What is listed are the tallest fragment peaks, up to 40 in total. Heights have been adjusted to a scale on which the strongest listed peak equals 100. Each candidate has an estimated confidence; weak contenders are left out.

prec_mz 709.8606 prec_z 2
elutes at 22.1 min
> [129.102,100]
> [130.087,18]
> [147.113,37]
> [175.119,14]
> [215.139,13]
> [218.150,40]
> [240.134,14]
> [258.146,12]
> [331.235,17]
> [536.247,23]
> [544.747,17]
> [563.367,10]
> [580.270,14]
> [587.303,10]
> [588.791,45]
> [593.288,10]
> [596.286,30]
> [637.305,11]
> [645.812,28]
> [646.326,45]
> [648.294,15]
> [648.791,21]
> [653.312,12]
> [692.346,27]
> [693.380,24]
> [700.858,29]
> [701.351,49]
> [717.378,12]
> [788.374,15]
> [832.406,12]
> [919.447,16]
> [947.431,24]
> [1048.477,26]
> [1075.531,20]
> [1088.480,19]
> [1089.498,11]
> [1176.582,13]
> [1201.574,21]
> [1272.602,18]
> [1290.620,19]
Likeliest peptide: KSQKDDEEQIAK (prob. 99%)
PTMs: none
Chemical formula: C58H99N17O24
Precursor mass error: +1.2 ppm
Backbone bonds with an ion: 8 of 11
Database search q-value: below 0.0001
Protein match: ESF1 homolog (ESF1, Q9H501)
Residues: 570-581
Taxon: Homo sapiens
Precursor neutral mass: 1417.707 Da
Order not fixed by the main ion series: S2-Q3, E7-Q9
Ion assignments:
y1 147.113
y2 218.150
y3 331.235
y6 717.378
y7 832.406
y8 947.431
y9 1075.531
y11 1290.620
y11^2 645.812
b9 1088.480
b9^2 544.747
b10 1201.574
b11 1272.602
y1-H2O 129.102
y1-NH3 130.087
y10-H2O^2 593.288
y11-NH3^2 637.305
precursor-H2O^2 700.858
precursor-NH3^2 701.351

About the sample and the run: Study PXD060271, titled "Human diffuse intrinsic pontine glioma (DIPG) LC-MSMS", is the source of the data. In terms of species, the sample is from Homo sapiens. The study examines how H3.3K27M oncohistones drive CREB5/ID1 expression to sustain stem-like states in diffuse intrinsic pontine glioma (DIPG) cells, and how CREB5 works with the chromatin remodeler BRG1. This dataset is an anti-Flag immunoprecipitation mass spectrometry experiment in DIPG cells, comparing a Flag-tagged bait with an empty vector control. Conditions of this sample: material: cells; extract: anti-Flag immunoprecipitation. Digestion was done with trypsin. Instrument = Q Exactive HF; fragmentation = HCD.